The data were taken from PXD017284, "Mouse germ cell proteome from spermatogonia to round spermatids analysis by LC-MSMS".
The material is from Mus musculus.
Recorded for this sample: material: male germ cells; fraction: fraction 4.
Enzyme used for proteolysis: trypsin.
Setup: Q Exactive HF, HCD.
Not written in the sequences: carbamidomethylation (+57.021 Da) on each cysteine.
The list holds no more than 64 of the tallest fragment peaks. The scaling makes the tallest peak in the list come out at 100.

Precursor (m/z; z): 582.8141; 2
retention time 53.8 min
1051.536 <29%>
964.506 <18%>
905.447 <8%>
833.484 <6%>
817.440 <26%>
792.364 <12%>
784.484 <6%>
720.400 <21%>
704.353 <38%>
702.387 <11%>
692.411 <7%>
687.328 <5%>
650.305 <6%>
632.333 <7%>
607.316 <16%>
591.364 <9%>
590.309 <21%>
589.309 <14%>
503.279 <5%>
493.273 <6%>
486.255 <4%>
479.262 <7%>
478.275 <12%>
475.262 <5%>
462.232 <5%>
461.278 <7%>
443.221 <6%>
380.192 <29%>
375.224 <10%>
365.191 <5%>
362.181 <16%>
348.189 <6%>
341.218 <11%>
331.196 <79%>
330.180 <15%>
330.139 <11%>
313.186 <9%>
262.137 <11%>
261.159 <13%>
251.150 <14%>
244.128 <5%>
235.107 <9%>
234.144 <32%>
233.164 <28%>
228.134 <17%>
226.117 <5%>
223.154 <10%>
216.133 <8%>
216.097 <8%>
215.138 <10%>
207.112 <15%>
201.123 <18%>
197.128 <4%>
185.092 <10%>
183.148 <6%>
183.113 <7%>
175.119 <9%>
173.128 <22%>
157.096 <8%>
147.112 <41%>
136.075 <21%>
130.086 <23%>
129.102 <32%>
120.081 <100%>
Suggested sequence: ISFLNSQIDK (prob. 99%)
Modifications: none; Chemical formula: C52H85N13O17; Calculated mass: 1163.6186 Da; Backbone bonds with an ion: 9 of 9; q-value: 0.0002; Organism: Mus musculus
Fragment matches:
m/z 147.112: y1
m/z 262.137: y2
m/z 375.224: y3
m/z 503.279: y4
m/z 590.309: y5
m/z 704.353: y6
m/z 817.440: y7
m/z 964.506: y8
m/z 1051.536: y9
m/z 201.123: b2
m/z 348.189: b3
m/z 461.278: b4
m/z 129.102: y1-H2O
m/z 130.086: y1-NH3
m/z 244.128: y2-H2O
m/z 486.255: y4-NH3
m/z 687.328: y6-NH3
m/z 183.113: b2-H2O
m/z 330.180: b3-H2O
m/z 173.128: a2
m/z 207.112: internal-SF-CO
m/z 216.097: internal-SQ
m/z 228.134: internal-LN
m/z 233.164: internal-FL-CO
m/z 235.107: internal-SF
m/z 261.159: internal-FL
m/z 330.139: internal-NSQ
m/z 443.221: internal-LNSQ
m/z 462.232: internal-SFLN
m/z 120.081: F immonium
Looks chimeric with: ELHINLIPSK [z=2] - y2 234.144, y3 331.196, b3 380.192, b4 493.273, b5 607.316, b6 720.400, y7 784.484, b7 833.484